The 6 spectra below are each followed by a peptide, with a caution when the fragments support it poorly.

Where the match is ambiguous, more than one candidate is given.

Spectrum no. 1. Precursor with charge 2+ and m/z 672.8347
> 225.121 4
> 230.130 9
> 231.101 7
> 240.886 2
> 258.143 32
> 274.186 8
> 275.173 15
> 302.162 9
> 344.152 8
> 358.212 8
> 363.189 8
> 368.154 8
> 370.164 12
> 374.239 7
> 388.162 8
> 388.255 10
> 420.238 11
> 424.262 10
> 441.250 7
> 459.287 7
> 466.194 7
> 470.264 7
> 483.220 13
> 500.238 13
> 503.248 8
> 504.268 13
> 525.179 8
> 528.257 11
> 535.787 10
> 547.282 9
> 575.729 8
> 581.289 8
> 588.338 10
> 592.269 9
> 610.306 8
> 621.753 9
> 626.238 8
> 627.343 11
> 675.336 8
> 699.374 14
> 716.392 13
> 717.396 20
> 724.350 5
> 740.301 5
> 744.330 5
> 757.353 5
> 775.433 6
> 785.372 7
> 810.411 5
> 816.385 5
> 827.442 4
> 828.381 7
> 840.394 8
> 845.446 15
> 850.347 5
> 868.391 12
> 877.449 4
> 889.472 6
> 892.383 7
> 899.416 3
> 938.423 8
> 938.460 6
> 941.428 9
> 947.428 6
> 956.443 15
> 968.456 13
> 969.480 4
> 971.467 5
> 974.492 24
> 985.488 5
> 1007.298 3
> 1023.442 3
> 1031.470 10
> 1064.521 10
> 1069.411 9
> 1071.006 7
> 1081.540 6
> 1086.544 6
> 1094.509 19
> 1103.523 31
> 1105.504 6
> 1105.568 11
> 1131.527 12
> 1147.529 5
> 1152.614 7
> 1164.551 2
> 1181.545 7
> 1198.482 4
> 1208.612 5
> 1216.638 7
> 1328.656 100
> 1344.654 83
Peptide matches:
* QLEEEQQ[+0.9840]ALQK	good
Peak labels: 225.121: b2-NH3; 258.143: y2-NH3; 275.173: y2; 388.255: y3; 459.287: y4; 500.238: b4; 588.338: y5; 699.374: y6-NH3; 716.392: y6; 740.301: b6-NH3; 827.442: y7-H2O; 845.446: y7; 974.492: y8; 1103.523: y9; 1181.545: b10-NH3

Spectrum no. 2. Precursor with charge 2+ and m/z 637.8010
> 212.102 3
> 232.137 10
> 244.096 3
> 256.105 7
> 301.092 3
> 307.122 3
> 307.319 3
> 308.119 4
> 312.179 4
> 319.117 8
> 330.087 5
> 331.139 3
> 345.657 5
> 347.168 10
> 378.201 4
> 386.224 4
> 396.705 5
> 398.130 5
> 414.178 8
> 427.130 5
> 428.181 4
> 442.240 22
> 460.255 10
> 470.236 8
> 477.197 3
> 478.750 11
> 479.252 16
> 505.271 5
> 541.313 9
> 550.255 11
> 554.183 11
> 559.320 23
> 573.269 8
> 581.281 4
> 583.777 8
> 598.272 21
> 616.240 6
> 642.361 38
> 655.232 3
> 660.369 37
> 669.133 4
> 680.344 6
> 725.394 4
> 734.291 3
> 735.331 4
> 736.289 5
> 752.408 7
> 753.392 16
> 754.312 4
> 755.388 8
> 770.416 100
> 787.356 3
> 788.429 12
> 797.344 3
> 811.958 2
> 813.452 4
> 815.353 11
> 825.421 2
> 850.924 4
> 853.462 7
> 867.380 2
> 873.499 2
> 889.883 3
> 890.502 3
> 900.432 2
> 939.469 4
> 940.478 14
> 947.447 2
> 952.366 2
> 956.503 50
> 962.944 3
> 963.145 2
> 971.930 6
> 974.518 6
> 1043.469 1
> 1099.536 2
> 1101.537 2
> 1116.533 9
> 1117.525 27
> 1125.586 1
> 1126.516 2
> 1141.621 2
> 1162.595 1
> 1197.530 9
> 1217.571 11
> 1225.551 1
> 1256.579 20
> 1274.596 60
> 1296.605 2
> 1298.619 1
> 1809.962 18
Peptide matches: no peptide assigned

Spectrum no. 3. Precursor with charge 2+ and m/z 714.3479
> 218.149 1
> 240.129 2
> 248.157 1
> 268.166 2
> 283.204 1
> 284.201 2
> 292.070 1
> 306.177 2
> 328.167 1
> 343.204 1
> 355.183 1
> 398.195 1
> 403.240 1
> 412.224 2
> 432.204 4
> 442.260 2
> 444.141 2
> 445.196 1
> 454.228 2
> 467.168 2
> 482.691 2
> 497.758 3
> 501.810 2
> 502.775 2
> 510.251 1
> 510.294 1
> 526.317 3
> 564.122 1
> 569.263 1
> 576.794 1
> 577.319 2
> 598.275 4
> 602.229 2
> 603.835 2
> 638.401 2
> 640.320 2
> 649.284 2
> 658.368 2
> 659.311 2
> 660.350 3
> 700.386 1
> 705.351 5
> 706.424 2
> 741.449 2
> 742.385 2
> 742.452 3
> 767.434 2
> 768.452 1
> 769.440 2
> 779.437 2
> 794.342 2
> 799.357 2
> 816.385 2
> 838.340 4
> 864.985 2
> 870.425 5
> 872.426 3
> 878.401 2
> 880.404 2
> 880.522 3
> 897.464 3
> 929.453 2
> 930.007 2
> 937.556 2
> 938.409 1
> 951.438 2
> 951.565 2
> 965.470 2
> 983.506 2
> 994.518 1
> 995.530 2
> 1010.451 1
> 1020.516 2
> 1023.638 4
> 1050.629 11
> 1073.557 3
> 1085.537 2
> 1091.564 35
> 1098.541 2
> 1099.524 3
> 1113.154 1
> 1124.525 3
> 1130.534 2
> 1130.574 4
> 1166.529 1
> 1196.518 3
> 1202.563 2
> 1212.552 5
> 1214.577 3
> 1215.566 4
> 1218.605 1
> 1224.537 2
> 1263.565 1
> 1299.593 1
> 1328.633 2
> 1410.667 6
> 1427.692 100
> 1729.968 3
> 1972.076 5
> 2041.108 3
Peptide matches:
* TIDDLEETLASAK + a sodium ion in place of a proton (+21.982 Da) (site open)	tentative
Peak labels: 218.149: y2; 445.196: b4; 598.275: y11-H2O++; 705.351: p-H2O++; 838.340: b7; 870.425: y8; 983.506: y9; 1098.541: y10; 1196.518: y11-NH3; 1263.565: b12-H2O; 1427.692: p

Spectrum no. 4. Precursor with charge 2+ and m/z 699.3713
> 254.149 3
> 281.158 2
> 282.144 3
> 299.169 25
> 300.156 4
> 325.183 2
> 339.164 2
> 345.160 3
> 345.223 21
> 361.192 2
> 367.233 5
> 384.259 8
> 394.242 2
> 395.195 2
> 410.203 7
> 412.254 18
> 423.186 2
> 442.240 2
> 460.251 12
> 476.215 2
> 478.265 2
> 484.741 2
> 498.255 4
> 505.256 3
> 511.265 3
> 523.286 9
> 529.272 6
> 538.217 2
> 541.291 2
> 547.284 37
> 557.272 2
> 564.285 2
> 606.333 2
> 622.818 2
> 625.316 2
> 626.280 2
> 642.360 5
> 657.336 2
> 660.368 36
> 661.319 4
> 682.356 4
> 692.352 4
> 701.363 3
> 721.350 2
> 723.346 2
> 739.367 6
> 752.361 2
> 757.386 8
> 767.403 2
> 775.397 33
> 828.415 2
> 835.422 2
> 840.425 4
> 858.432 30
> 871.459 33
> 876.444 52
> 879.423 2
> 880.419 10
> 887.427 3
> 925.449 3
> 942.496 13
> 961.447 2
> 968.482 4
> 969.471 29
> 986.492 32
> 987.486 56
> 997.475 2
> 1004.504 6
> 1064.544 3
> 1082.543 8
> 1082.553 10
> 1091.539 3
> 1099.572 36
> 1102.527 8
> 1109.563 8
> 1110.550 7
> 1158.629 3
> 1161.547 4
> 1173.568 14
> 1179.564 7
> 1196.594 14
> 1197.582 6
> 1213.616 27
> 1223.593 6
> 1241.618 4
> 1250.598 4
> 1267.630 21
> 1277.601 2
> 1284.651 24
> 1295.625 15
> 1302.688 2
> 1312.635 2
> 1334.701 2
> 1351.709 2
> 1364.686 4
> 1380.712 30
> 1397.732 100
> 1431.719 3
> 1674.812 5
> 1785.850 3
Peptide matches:
* IANLQT[-18.0106]DLSDGLR	fair
* IANLQTD[-18.0106]LSDGLR	speculative
Positional isomers that this scan does not fully resolve.
Peak labels, assuming the first: 281.158: b3-H2O; 282.144: b3-NH3; 299.169: b3; 345.223: y3; 384.259: a4; 394.242: b4-H2O; 412.254: b4; 442.240: y4-H2O; 460.251: y4; 484.741: y9-H2O++; 523.286: b5-NH3; 529.272: y5-H2O; 541.291: y10-H2O++; 547.284: y5; 606.333: b6-NH3; 642.360: y6-H2O; 660.368: y6; 721.350: b7-NH3; 757.386: y7-H2O; 775.397: y7; 840.425: y8-H2O; 858.432: y8; 968.482: y9-H2O; 969.471: y9-NH3; 986.492: y9; 1082.543: y10-NH3; 1099.572: y10; 1110.550: b11; 1196.594: y11-NH3; 1213.616: y11; 1267.630: y12-NH3; 1284.651: y12; 1397.732: p

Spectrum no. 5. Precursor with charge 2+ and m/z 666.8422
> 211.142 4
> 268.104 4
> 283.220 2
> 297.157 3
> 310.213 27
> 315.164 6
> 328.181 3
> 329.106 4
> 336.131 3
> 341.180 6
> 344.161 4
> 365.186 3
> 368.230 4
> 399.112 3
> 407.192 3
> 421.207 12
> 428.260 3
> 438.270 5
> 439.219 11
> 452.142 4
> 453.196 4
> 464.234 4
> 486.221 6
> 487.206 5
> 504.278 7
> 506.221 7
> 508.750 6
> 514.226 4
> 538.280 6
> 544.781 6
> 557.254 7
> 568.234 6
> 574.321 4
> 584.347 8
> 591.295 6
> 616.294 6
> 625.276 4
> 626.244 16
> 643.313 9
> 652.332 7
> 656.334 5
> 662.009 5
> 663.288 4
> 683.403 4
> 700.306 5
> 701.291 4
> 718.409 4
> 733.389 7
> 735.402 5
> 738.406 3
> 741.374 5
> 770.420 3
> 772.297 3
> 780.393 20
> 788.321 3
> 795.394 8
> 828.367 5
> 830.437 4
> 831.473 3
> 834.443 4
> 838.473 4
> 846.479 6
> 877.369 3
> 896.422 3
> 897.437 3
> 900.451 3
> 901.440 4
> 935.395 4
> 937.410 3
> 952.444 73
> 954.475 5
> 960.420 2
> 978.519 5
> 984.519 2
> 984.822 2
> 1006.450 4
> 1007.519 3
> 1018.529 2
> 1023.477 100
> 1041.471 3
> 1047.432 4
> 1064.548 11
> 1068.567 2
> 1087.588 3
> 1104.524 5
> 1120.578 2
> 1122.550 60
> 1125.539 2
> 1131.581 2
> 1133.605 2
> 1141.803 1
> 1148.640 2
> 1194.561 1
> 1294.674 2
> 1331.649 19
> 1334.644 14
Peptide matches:
* [+26.0157]-AIVAGDQNVEYK	good
Peak labels: 211.142: b2; 310.213: b3; 421.207: y3-H2O; 438.270: b5; 439.219: y3; 538.280: y4; 652.332: y5; 780.393: y6; 795.394: b8; 935.395: y8-NH3; 952.444: y8; 1006.450: y9-NH3; 1023.477: y9; 1104.524: y10-H2O; 1122.550: y10

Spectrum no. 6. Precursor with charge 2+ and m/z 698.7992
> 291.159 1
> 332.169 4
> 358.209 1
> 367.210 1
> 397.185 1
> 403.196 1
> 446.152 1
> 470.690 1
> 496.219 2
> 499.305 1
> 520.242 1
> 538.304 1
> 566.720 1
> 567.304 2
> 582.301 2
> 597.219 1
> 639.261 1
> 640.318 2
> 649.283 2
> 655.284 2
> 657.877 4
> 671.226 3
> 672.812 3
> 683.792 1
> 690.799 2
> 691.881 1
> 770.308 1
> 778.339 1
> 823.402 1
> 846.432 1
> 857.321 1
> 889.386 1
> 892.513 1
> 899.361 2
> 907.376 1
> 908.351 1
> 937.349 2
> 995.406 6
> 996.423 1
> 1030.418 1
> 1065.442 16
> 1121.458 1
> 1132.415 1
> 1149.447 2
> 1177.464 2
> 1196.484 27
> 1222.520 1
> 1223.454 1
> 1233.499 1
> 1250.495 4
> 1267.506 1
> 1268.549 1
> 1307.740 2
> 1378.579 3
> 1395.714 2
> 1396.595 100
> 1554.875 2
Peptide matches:
* SLMASEEEYSTK + a sodium ion in place of a proton (+21.982 Da) (site open)	good
Peak labels: 332.169: b3; 403.196: b4; 649.283: y5; 655.284: y11++; 778.339: y6; 899.361: b8; 907.376: y7; 1065.442: y9; 1121.458: a10; 1149.447: b10; 1196.484: y10; 1250.495: b11; 1396.595: p

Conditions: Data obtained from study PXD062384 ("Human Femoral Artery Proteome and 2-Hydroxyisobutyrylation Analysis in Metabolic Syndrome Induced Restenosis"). The biological material was derived from Homo sapiens. The protein sample was treated with trypsin for digestion. For these measurements the instrument was timsTOF Pro. Processing: isotope clusters collapsed and converted to charge 1; other peaks left as measured.